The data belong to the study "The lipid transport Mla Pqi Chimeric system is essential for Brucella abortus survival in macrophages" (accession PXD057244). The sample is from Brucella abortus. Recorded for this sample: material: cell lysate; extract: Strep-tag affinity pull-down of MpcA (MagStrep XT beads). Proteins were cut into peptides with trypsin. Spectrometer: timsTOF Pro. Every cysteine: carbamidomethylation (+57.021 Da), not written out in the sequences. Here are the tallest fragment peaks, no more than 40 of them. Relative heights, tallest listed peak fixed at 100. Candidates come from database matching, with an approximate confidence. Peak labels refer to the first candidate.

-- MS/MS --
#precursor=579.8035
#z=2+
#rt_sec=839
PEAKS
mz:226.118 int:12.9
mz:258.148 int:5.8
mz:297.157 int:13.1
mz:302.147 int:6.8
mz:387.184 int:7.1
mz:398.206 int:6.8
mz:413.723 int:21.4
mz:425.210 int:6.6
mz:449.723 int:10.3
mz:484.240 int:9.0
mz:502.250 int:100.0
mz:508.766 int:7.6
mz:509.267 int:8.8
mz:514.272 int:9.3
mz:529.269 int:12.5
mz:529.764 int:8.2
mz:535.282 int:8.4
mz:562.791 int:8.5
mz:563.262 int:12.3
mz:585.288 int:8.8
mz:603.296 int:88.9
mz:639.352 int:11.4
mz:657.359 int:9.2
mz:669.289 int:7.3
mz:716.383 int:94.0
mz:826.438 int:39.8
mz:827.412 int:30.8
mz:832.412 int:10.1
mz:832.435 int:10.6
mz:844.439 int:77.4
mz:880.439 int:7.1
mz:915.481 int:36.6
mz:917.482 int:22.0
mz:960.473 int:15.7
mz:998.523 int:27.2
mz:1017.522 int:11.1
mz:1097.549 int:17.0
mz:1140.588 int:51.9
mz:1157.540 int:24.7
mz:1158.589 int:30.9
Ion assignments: b3-H2O 226.118; y2-H2O 258.148; b4-H2O 297.157; y5^2 302.147; y3-H2O 387.184; y7-H2O^2 413.723; b5-H2O 425.210; y8-NH3^2 449.723; y4-H2O 484.240; y4 502.250; y9^2 508.766; y9^2 M+1 509.267; y10-H2O^2 535.282; y5-H2O 585.288; y5 603.296; b7-H2O 639.352; b7 657.359; y6 716.383; y7-H2O 826.438; y7-NH3 827.412; y7 844.439; y8 915.481; y9-H2O 998.523
Possible identities:
1) AATAQITPEEK, 99%
Modified residues: none; Elemental formula: C49H83N13O19; Calculated mass: 1157.5928 Da; Precursor neutral mass: 1157.592 Da; Order taken from the database: P8-K11